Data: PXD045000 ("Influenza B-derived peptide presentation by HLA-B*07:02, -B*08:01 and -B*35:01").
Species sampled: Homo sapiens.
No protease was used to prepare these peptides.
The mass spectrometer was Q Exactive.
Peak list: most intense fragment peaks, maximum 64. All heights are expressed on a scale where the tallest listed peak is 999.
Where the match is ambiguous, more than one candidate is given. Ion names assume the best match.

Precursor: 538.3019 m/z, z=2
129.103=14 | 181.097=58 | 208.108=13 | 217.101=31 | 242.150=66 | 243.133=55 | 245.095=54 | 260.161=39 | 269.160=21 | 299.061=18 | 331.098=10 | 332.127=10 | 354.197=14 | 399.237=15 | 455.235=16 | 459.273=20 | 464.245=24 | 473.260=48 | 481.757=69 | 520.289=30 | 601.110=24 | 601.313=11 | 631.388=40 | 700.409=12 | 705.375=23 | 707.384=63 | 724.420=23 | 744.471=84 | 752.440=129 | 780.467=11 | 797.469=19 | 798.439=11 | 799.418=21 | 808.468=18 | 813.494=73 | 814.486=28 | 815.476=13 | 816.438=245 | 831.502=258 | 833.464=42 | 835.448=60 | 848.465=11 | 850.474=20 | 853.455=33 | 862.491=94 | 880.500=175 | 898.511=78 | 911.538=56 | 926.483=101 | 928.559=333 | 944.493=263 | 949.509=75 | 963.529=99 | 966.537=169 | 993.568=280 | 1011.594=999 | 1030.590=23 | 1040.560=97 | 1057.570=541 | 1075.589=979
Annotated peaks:
m/z 181.097: b2-CH4SO
m/z 217.101: a2
m/z 242.150: y2-H2O
m/z 243.133: y2-NH3
m/z 245.095: b2
m/z 260.161: y2
m/z 332.127: b3
m/z 601.313: b5
m/z 631.388: y5
m/z 744.471: y6
m/z 752.440: b7-CH4SO
m/z 799.418: b7-NH3
m/z 813.494: y7-H2O
m/z 816.438: b7
m/z 831.502: y7
m/z 880.500: b8-CH4SO
m/z 911.538: y8-NH3
m/z 926.483: b8-H2O
m/z 928.559: y8
m/z 944.493: b8
m/z 1075.589: prec
Candidate: M(ox)PSLRSKQL
Certainty: 99%
Molecular formula: C45H82N14O14S
Theoretical neutral mass: 1074.5856 Da
Intensity explained: 49%
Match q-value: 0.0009
Source protein: Macrophage immunometabolism regulator (MACIR, Q96GV9)
Residues: 88-96
Residues whose order the peaks leave open: S6-K7